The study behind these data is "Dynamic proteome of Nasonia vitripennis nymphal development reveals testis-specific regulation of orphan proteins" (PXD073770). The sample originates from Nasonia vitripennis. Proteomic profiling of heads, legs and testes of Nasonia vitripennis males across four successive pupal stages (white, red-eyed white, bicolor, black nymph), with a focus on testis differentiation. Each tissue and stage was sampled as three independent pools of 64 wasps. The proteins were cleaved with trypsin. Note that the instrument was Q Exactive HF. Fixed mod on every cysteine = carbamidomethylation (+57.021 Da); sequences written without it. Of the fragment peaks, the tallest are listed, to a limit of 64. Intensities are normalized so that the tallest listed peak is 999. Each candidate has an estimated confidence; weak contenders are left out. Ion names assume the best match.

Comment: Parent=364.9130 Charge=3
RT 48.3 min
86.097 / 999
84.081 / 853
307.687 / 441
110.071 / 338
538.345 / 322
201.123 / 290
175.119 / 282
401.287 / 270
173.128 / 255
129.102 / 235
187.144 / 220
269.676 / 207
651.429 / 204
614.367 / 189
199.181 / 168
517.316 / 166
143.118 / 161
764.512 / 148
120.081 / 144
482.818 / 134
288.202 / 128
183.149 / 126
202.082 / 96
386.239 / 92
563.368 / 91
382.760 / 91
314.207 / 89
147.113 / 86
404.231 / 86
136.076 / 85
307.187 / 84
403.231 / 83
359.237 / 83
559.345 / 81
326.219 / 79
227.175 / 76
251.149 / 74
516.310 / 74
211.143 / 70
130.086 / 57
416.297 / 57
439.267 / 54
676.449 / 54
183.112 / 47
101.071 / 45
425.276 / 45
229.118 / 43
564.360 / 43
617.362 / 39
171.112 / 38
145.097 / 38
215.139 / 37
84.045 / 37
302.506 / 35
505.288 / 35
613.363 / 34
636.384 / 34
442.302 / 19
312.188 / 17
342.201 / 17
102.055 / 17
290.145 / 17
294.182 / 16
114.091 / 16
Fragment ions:
175.12 y(1)
288.20 y(2)
401.29 y(3)
538.35 y(4)
269.68 y(4)²⁺
651.43 y(5)
326.22 y(5)²⁺
764.51 y(6)
382.76 y(6)²⁺
482.82 y(8)²⁺
442.30 b(4)
312.19 b(3)-NH3
425.28 b(4)-NH3
359.24 precursor-NH3³⁺
314.21 int(SLL)
84.08 imm(K-NH3)
86.10 imm(L/I)
110.07 imm(H)
Putative IDs:
1) KSLLLHLLR	confident
Modified residues: none
Calculated mass: 1091.7179 Da
Precursor mass error: -0.7 ppm
Share of listed intensity explained: 50%
Bond coverage: 7 of 8
Organism: Nasonia vitripennis